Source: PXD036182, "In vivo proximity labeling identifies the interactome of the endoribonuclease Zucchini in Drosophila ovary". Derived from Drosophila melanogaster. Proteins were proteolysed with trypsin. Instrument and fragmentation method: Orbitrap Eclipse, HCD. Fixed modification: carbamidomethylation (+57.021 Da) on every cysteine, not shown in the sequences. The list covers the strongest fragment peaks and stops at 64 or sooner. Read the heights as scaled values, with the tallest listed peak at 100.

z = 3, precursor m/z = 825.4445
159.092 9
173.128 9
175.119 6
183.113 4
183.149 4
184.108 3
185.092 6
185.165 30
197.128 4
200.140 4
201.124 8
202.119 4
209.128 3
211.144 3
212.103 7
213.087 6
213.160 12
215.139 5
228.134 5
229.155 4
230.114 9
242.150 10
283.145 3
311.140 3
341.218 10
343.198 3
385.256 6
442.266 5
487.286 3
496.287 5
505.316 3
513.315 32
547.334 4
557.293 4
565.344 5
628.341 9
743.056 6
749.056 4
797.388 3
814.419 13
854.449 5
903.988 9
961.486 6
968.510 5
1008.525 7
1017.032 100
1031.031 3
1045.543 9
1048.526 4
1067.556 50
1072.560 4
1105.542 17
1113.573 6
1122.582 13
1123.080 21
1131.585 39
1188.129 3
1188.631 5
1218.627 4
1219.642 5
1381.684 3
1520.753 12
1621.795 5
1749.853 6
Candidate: VLQTPEVARVYIGSFWDQPLR (0.99)
Elemental formula: C115H176N30O31
Intensity explained: 78%
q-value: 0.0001
Source protein: AT21416p (Past1, Q8T8W3)
Neutral mass: 2473.312 Da
Stretches of unproven order: A8-V10, P19-L20
Peak identities: 159.092 (imm. W), 175.119 (y1), 183.149 (int PL-CO), 185.165 (a2), 202.119 (int QT-CO), 211.144 (int PL), 212.103 (int QT-H2O), 213.160 (b2), 230.114 (int QT), 242.150 (int LQ), 341.218 (b3), 343.198 (int LQT), 385.256 (y3), 442.266 (b4), 496.287 (y4-NH3), 513.315 (y4), 628.341 (y5), 797.388 (y6-NH3), 814.419 (y6), 854.449 (y14++), 903.988 (y15++), 961.486 (y7), 968.510 (y16++), 1008.525 (y17-NH3++), 1017.032 (y17++), 1045.543 (b18++), 1048.526 (y8), 1067.556 (y18++), 1105.542 (y9), 1122.582 (y19-H2O++), 1123.080 (y19-NH3++), 1131.585 (y19++), 1188.129 (y20++), 1188.631 (y20++ M+1), 1218.627 (y10), 1381.684 (y11)